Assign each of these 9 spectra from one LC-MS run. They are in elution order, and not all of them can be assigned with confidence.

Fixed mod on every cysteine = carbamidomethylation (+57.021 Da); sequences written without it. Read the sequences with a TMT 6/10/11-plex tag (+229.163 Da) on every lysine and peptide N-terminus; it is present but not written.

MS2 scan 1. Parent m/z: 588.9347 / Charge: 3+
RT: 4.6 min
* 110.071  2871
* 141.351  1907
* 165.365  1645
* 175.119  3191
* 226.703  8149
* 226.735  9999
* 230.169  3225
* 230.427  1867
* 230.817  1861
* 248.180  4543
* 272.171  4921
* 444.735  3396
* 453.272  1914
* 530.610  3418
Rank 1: not identified

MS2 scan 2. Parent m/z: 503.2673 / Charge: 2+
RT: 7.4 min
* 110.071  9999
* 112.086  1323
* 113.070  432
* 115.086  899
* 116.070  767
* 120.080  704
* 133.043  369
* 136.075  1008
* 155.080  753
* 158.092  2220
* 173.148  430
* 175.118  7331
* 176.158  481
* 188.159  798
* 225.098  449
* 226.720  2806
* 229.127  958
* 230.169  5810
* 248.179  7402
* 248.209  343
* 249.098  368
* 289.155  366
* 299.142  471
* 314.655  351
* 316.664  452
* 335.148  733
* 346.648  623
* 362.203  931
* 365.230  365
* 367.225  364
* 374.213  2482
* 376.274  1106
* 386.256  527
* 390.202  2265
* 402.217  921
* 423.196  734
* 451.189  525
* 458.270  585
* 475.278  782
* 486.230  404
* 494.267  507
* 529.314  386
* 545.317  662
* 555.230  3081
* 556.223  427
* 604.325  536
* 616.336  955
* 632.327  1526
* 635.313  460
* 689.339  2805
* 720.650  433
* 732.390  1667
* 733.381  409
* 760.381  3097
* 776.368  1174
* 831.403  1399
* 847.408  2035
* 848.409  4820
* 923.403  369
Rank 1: no confident match

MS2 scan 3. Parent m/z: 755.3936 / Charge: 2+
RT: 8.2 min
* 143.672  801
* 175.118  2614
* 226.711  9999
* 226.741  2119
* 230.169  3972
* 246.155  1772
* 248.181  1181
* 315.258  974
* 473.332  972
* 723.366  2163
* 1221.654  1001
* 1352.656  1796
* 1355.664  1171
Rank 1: unidentified

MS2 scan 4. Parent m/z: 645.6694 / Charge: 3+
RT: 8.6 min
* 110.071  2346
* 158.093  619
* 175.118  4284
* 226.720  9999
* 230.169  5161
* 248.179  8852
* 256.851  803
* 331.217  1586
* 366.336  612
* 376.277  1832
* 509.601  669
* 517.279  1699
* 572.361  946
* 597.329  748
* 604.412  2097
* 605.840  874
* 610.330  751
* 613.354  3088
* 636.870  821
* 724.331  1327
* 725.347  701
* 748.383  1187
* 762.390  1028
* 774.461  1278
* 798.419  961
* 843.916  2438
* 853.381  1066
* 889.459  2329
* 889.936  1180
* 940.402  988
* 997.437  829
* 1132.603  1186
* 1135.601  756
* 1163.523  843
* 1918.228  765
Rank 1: unassigned

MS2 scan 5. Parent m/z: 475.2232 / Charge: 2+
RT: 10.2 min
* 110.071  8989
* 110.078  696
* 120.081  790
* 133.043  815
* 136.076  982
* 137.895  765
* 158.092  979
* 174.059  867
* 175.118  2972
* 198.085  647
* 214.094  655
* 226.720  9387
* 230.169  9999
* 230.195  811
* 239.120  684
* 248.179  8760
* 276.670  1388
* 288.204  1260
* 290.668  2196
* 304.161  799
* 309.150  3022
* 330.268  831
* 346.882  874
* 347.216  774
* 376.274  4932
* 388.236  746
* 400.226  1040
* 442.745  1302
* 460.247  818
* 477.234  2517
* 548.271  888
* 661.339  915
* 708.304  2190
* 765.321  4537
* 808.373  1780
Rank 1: no reliable match

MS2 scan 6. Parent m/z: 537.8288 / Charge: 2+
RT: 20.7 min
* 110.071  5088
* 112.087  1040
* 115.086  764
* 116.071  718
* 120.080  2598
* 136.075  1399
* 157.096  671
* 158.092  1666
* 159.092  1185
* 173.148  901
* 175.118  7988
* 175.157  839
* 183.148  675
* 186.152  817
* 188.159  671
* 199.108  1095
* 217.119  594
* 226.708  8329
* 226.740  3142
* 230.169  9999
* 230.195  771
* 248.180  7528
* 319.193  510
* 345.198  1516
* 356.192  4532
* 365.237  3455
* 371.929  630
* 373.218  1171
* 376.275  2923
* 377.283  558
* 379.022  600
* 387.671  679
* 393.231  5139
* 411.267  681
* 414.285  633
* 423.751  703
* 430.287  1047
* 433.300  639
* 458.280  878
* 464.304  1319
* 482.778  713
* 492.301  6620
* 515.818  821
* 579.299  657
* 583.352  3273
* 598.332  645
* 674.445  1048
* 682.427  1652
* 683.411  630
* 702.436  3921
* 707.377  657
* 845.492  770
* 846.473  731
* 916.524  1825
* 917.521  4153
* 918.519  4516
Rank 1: YVPLPTR
Confidence in the match: fair
Peaks accounted for: 112.087 (imm. R-17), 136.075 (imm. Y), 158.092 (y_1-17), 175.118 (y_1), 230.169 (cleaved tag), 356.192 (y_3-17), 365.237 (a_1), 373.218 (y_3), 393.231 (b_1), 464.304 (a_2), 492.301 (b_2), 583.352 (y_5), 674.445 (a_4), 682.427 (y_6), 702.436 (b_4)

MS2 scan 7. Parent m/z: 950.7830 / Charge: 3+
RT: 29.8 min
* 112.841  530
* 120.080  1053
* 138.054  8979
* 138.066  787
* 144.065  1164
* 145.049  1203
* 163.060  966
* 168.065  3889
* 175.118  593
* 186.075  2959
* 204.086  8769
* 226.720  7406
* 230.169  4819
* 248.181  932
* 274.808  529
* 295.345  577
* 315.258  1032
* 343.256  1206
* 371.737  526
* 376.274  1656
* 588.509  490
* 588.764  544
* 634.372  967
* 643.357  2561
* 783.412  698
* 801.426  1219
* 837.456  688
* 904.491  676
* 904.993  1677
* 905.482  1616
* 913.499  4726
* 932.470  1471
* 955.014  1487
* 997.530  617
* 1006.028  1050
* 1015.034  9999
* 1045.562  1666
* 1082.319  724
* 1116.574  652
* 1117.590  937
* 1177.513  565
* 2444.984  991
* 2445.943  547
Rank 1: no confident match

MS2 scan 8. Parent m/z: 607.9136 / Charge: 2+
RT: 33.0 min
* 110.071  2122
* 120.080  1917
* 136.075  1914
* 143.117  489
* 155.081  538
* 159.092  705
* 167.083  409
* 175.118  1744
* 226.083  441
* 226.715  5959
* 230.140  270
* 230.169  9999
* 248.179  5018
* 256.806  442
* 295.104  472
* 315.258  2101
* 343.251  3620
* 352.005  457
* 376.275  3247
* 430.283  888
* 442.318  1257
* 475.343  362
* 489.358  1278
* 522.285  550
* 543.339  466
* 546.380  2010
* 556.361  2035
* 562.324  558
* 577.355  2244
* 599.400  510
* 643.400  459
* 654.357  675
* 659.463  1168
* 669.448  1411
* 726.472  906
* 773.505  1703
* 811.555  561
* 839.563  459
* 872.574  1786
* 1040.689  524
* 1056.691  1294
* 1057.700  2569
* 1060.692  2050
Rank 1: LVNLGLK
Confidence in the match: good
Formula: C51[13C]8H105N11[15N]2O13
Peaks accounted for: 230.169 (cleaved tag), 315.258 (a_1), 343.251 (b_1), 376.275 (y_1), 442.318 (b_2), 489.358 (y_2), 546.380 (y_3), 556.361 (b_3), 599.400 (p-17^2), 659.463 (y_4), 669.448 (b_4), 726.472 (b_5), 773.505 (y_5), 872.574 (y_6)

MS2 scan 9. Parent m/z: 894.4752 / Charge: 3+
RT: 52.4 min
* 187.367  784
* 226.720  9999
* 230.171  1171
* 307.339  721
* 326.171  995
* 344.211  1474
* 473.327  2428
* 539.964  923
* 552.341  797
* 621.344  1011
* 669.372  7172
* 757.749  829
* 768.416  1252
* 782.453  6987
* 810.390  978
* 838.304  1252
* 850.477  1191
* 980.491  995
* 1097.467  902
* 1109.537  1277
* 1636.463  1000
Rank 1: YLDFPDEPLDNALVFETPK
Confidence in the match: good
Formula: C120[13C]8H191N23[15N]2O37
Peaks accounted for: 230.171 (cleaved tag), 473.327 (y_2), 621.344 (b_3), 768.416 (b_4), 850.477 (y_5), 980.491 (b_6), 1109.537 (b_7)

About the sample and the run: Species: Arabidopsis thaliana. Conditions of this sample: material: whole seedlings. The digest was prepared with trypsin. Precursors were fragmented using HCD; instrument: Q Exactive.